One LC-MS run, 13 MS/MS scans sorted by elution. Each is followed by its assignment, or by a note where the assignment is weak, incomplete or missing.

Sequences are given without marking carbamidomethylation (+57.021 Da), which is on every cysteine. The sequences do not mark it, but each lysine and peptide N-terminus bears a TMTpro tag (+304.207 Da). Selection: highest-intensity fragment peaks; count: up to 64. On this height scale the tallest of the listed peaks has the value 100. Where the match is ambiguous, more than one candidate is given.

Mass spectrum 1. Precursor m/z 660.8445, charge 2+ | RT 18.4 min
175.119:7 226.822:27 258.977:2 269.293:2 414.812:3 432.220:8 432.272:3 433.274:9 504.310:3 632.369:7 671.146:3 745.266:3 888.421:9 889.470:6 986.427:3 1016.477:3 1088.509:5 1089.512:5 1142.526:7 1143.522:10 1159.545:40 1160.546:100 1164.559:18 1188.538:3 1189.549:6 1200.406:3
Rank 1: QAQQEQER
Probability: 70%
Close rivals: other (30%)
Annotation:
ion	m/z
y7	888.421
b1	433.274
y3	432.220
y1	175.119
b3	632.369
b5	889.470
b2	504.310

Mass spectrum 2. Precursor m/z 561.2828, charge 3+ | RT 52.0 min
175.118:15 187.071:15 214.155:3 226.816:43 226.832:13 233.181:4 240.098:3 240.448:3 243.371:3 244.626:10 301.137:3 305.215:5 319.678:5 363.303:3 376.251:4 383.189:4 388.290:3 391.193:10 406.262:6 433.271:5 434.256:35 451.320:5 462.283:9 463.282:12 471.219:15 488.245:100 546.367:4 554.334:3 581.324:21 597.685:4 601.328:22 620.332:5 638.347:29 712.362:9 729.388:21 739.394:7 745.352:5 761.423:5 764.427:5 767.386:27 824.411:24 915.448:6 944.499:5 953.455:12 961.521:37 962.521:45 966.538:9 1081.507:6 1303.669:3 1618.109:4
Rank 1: EFGEGEQLPSER
Probability: 99%
Annotation:
ion	m/z
y4	488.245
b1	434.256
b3	638.347
b4	767.386
b5	824.411
y5	601.328
y6	729.388
b2	581.324
y1	175.118
internal-GE	187.071
y4-NH3	471.219
b6	953.455
y4++	244.626
y3	391.193
y6-NH3	712.362
a4	739.394
y8	915.448
a1	406.262
b7	1081.507
whole tag	305.215
b3-H2O	620.332

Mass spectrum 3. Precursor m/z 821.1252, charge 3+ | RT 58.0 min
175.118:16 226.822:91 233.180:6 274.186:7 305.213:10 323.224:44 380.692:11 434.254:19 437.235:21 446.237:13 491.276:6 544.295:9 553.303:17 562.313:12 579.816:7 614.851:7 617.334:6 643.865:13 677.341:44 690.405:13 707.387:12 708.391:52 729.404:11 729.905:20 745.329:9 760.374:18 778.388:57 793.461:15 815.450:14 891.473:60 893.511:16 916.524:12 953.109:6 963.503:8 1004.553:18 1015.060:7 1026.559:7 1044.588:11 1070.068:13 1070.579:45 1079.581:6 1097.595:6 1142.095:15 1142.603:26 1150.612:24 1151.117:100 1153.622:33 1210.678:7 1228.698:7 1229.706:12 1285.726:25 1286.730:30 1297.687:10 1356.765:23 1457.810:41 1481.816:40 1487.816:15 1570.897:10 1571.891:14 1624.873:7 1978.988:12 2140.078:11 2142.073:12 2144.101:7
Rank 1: LTGIDAETIRGLARQMAANR
Probability: 45%
Close rivals: other (55%)
Annotation:
ion	m/z
y13	1457.810
y12	1356.765
y13++ isotope	729.905
b7	1004.553
y1	175.118
prec-NH3+++	815.450
y13++	729.404
whole tag	305.213
y10++	544.295
y18-NH3++	963.503

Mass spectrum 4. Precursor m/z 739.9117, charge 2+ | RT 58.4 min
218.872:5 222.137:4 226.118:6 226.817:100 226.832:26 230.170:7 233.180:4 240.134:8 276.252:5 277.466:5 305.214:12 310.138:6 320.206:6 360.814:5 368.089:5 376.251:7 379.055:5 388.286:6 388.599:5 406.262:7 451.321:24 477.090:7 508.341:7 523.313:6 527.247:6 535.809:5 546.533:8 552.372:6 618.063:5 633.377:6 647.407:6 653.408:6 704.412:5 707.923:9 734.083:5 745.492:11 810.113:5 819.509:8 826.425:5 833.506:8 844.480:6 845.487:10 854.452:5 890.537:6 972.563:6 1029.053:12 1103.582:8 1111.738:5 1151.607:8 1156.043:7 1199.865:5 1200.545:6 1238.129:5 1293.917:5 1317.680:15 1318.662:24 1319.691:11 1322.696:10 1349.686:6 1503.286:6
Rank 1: unassigned

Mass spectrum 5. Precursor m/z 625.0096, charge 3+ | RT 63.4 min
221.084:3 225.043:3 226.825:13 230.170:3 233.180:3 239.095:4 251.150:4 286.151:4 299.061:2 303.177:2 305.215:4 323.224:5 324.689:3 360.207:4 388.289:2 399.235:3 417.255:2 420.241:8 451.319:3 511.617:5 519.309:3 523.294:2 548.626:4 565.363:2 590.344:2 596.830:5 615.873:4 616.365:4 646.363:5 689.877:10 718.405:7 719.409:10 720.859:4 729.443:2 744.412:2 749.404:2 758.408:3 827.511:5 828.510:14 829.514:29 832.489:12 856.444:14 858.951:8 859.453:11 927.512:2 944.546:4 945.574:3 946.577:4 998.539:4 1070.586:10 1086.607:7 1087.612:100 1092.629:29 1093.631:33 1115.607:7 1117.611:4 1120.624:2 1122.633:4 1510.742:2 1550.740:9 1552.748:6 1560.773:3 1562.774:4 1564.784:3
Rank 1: SGAQAICFAPDK
Probability: 35%
Close rivals: other (65%)
Annotation:
ion	m/z
b6	832.489
b5	719.409
y3-NH3	646.363
whole tag	305.215
y1	451.319

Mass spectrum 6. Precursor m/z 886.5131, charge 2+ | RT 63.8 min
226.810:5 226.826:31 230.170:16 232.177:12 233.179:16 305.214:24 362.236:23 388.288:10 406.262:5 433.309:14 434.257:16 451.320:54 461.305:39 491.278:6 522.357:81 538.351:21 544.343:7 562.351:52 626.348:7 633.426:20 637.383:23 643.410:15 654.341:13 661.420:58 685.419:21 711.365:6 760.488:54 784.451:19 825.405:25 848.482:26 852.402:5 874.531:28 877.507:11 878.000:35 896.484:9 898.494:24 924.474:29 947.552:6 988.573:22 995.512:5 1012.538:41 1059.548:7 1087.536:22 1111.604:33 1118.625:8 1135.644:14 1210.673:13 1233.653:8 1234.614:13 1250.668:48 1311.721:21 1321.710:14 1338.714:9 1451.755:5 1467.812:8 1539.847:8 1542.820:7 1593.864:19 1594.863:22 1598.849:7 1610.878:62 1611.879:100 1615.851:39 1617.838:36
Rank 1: GVTVVNNFDAK
Probability: 99%
Annotation:
ion	m/z
y2	522.357
b4	661.420
b5	760.488
y1	451.320
b3	562.351
b9	1250.668
y6	1012.538
b2	461.305
prec-NH3++	878.000
y7	1111.604
b6	874.531
whole tag	305.214
y5	898.494
b1	362.236
y3	637.383
b7	988.573
y9	1311.721
a4	633.426
y4	784.451
b4-H2O	643.410
b8	1135.644
a2	433.309
b10	1321.710
y8	1210.673
prec-H2O++	877.507
b9-NH3	1233.653
b8-NH3	1118.625
b3-H2O	544.343
y6-NH3	995.512
Further peaks fit a co-eluting peptide: EGYGNVYFSK (2+), giving b2 491.278, y2 538.351, b3 654.341, y3 685.419, b4 711.365, b5 825.405, y4 848.482, b6 924.474, y5 947.552, b7 1087.536, b8 1234.614

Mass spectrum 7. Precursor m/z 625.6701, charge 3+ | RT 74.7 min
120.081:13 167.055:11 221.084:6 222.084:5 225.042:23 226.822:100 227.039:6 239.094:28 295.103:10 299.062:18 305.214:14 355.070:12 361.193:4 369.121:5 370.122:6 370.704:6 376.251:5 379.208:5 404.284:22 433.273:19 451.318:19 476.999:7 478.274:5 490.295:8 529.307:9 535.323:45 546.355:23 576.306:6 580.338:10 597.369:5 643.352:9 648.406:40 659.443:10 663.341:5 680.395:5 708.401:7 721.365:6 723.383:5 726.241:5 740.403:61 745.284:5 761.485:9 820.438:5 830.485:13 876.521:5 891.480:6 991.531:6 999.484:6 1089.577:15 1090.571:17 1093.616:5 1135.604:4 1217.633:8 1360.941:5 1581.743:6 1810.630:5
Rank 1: VMILDSGDPNGPLSR
Probability: 99%
Annotation:
ion	m/z
y7	740.403
b2	535.323
b3	648.406
b1	404.284
whole tag	305.214
b4	761.485
y5	529.307
y6	643.352
y7++	370.704
y10	999.484
y7-NH3	723.383
b5	876.521
b8	1135.604

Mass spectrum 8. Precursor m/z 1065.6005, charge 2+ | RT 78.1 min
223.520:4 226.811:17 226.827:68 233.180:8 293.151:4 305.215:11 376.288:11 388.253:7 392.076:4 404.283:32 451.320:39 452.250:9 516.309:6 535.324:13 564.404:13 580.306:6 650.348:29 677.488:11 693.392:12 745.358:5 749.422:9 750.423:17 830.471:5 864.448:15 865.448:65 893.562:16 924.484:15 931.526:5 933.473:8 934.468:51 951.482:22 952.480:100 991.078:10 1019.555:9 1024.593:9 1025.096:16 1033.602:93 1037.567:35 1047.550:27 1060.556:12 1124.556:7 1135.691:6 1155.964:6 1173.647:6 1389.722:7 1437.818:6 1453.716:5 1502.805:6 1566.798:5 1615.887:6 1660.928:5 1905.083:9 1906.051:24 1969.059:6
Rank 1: M(ox)QLNSTEISELIK
Probability: 90%
Annotation:
ion	m/z
prec-CH4SO++	1033.602
y1	451.320
y5	893.562
y2	564.404
b3	693.392
b7-CH4SO	1060.556
whole tag	305.215
y3	677.488
b1	452.250
b10-CH4SO	1389.722
b7	1124.556
b11-CH4SO	1502.805
b2-CH4SO	516.309
b2	580.306
b8-CH4SO	1173.647
y7	1135.691
y10	1437.818
b12-CH4SO	1615.887
b11	1566.798
b10	1453.716
b5-CH4SO	830.471

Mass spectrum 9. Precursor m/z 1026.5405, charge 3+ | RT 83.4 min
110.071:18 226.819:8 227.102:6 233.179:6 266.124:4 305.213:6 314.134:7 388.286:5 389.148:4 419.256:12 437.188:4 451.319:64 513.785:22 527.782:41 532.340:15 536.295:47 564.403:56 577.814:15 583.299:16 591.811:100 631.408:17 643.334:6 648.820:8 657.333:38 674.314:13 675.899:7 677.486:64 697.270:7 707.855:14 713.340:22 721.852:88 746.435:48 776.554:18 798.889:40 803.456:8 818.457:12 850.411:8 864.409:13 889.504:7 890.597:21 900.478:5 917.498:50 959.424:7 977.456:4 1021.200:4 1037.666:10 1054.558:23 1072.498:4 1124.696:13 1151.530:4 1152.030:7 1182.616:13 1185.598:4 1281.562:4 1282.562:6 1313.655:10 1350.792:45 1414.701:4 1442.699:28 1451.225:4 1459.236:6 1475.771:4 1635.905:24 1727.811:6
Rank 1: NIVDGNHQMEPGMPESFNVLLK
Probability: 99%
Annotation:
ion	m/z
b8++	591.811
b10++	721.852
y1	451.319
y3	677.486
y2	564.403
b6	917.498
b4	746.435
y9	1350.792
b7++	527.782
b12++	798.889
b9++	657.333
b10	1442.699
y12	1635.905
b7	1054.558
b10-NH3++	713.340
y5	890.597
y4	776.554
imm H	110.071
b3	631.408
b8-NH3++	583.299
b2	532.340
y7	1124.696
internal-PESFNV	674.314
b8	1182.616
b13++	864.409
b1	419.256
y12++	818.457
b9	1313.655
y6	1037.666
b5	803.456
b9-NH3++	648.820
y9++	675.899
internal-PES	314.134
a6	889.504
b18++ isotope	1152.030
internal-EP	227.102
whole tag	305.213
b13	1727.811
b6-NH3	900.478
internal-HQ	266.124
b18++	1151.530
internal-GNHQ	437.188
b15++	977.456
a10	1414.701
internal-QME	389.148

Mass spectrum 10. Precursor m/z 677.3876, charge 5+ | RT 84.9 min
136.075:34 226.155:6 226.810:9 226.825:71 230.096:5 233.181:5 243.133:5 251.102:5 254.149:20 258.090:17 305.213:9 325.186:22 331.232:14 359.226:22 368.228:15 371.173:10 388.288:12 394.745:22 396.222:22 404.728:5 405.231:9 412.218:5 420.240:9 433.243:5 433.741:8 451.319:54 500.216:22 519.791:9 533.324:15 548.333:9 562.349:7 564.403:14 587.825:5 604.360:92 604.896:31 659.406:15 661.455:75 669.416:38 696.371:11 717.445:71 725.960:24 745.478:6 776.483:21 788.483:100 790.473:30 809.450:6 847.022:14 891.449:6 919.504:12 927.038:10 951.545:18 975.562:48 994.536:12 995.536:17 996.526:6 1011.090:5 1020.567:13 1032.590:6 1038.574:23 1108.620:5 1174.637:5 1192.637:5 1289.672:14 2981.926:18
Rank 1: DLALAYSPGVAAPCLEIEKDPLK
Probability: 99%
Annotation:
ion	m/z
b5	788.483
b3	604.360
y3	661.455
b4	717.445
y1	451.319
y11++	975.562
y6++	669.416
imm Y	136.075
y5++	604.896
y8++	790.473
y7++	725.960
b7	1038.574
internal-PGVA	325.186
internal-PGVAA	396.222
internal-PCLE	500.216
y4	776.483
internal-PGV	254.149
b6	951.545
internal-PC	258.090
b2	533.324
y2	564.403
y3++	331.232
y9++	847.022
b7-H2O	1020.567
internal-PCL	371.173
y10++	927.038
internal-KD	548.333
b1	420.240
whole tag	305.213
internal-EK	562.349
y12++	1011.090
internal-LE	243.133
internal-YS	251.102
internal-PC-CO	230.096
b9-H2O	1174.637

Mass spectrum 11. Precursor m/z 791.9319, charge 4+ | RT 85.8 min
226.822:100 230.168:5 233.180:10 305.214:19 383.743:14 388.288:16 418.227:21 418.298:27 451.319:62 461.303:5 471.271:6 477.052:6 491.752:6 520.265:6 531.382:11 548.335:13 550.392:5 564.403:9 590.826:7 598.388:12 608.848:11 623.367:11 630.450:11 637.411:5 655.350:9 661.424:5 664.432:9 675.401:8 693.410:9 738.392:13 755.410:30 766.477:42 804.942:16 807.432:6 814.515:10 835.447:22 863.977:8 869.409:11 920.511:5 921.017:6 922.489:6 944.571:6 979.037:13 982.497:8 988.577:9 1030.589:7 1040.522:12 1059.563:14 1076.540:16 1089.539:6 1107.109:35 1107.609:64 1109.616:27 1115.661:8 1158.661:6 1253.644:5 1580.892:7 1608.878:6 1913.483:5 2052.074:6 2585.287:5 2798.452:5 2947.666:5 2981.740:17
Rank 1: SGVPNVTAPVYSHLIYDVIPDGDK
Probability: 90%
Annotation:
ion	m/z
y1	451.319
b9-H2O	1109.616
y5	835.447
y5++	418.227
whole tag	305.214
b17++	1059.563
b3	548.335
y4	738.392
y3	623.367
b14++	863.977
b8	1030.589
b15++ isotope	921.017
b13++	807.432
b15++	920.511

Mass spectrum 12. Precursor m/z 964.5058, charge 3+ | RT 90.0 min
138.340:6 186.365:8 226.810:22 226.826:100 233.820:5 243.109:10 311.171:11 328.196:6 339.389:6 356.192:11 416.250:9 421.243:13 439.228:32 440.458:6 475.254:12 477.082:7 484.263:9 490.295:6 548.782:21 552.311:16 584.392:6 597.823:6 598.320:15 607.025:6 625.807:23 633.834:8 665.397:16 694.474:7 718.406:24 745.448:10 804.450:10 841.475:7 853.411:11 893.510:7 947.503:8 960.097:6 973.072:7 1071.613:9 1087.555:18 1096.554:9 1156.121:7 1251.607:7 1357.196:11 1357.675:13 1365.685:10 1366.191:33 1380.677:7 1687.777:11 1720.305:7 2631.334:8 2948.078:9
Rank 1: ANLDLASVVPELDMYDRNWPIR
Probability: 60%
Close rivals: other (40%)
Annotation:
ion	m/z
b4	718.406
y9++	625.807
y18++	1087.555
y6++	421.243
y13-NH3	1687.777
y6	841.475
b2	490.295

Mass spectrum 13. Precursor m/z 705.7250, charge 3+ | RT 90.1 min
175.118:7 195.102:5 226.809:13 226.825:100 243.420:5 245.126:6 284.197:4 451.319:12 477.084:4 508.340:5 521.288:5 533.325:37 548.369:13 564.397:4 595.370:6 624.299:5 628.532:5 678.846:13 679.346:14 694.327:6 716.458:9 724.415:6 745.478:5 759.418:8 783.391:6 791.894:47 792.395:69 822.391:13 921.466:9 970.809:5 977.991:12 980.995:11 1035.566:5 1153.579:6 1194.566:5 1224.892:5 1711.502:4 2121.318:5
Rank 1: SEWDVLPFLESGK
Probability: 90%
Annotation:
ion	m/z
b4	822.391
y1	451.319
b5	921.466
y3	595.370
y4	724.415
y2	508.340
b2	521.288

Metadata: The digest was prepared with trypsin. The instrument in this experiment was Orbitrap Fusion Lumos.